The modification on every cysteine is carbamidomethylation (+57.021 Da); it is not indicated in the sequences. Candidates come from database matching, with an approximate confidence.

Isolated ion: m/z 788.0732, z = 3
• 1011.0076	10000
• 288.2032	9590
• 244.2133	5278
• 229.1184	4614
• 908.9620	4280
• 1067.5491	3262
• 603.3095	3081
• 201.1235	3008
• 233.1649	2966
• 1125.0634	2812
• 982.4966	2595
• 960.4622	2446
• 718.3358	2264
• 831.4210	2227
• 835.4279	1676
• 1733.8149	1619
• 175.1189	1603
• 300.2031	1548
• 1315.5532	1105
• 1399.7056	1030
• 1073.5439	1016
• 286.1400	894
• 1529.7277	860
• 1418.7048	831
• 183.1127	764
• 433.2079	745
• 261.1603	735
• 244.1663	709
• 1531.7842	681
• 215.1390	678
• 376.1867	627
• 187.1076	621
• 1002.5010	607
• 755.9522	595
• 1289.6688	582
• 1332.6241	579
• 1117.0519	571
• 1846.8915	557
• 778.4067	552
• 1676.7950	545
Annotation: y1 175.1189, y2 288.2032, y5 603.3095, y6 718.3358, y7 831.4210, y8 960.4622, y9 1073.5439, y12 1399.7056, y13^2 778.4067, y14^2 835.4279, y15^2 908.9620, y16^2 982.4966, y17^2 1011.0076, y18^2 1067.5491, y19^2 1125.0634, b2 229.1184, b11 1289.6688, b13 1531.7842, y17-17^2 1002.5010, a2 201.1235, int. DIG 286.1400, int. DIGF 433.2079
What it could be:
1. IDIGFFNRPTQIEIDAEDIR (0.99)
Mods: none; Precursor mass error: +0.5 ppm; Explained intensity: 74%; Bonds covered: 15 of 19; From protein: Vesicle-fusing ATPase (EHI_004640, C4LYS4); Precursor neutral mass: 2361.198 Da

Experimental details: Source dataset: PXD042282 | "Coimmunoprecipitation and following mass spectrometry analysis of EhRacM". The biological source of the sample is Entamoeba histolytica HM-1:IMSS. Conditions of this sample: strain: HM-1:IMSS; material: trophozoites; genotype: empty vector (pEhEx-HA mock); treatment: DSP crosslinking; medium: BIS medium; extract: anti-HA co-immunoprecipitation eluate. Protease used: trypsin. Tandem mass spectra were obtained on Orbitrap Fusion Lumos.